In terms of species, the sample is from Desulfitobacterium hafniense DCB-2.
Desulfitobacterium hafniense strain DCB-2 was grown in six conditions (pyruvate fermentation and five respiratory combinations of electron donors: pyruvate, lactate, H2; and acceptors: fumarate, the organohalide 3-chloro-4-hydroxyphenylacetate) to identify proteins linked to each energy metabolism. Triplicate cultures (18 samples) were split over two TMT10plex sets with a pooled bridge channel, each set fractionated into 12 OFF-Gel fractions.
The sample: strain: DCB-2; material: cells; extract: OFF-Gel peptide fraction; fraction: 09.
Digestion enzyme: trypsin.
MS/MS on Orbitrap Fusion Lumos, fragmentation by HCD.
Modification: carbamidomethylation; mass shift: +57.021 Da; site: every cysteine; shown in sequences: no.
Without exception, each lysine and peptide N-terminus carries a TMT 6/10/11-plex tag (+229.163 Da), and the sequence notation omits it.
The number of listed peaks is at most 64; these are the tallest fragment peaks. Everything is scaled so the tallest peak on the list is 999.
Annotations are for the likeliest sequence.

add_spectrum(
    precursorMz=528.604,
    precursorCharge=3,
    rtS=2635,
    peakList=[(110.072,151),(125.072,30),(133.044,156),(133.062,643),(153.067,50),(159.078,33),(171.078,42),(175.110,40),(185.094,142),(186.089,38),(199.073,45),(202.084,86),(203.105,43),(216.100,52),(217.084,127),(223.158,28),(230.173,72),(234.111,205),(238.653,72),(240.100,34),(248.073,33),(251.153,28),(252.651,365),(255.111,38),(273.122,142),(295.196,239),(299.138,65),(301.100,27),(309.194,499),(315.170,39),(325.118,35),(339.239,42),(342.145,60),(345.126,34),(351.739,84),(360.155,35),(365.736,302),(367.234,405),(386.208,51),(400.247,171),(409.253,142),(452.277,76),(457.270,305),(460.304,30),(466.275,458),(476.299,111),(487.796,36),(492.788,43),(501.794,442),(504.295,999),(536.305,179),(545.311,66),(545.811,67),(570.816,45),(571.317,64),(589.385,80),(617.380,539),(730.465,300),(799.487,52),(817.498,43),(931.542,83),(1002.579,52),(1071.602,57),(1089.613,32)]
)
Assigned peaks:
504.295 → b2
133.062 → y1
617.380 → b3
309.194 → b3^2
466.275 → b6^2
501.794 → b7^2
367.234 → b1
252.651 → b2^2
457.270 → b6-H2O^2
365.736 → b4^2
730.465 → b4
234.111 → y2
536.305 → b8-H2O^2
400.247 → b5-H2O^2
133.044 → immonium C(cam)
110.072 → immonium H
273.122 → int. SNA
409.253 → b5^2
185.094 → int. TT-H2O
217.084 → y2-NH3
476.299 → a2
202.084 → int. SN
931.542 → b6
589.385 → a3
230.173 → whole tag
545.811 → b8^2 iso1
545.311 → b8^2
1071.602 → b8-H2O
799.487 → b5-H2O
1002.579 → b7
216.100 → y2-H2O
386.208 → int. ISNA
817.498 → b5
203.105 → int. TT
492.788 → b7-H2O^2
339.239 → a1
175.110 → int. TT-CO
315.170 → int. ISN
255.111 → int. SNA-H2O
186.089 → int. NA
360.155 → int. SNAS
159.078 → int. AS
248.073 → int. SC
1089.613 → b8
223.158 → int. HI-CO
251.153 → int. HI
Putative IDs:
* HHIISNASCTTN, possible, 50%
* HHILSNASCTTN, possible, 50%
Leucine and isoleucine cannot be told apart here.
Measured neutral mass: 1582.790 Da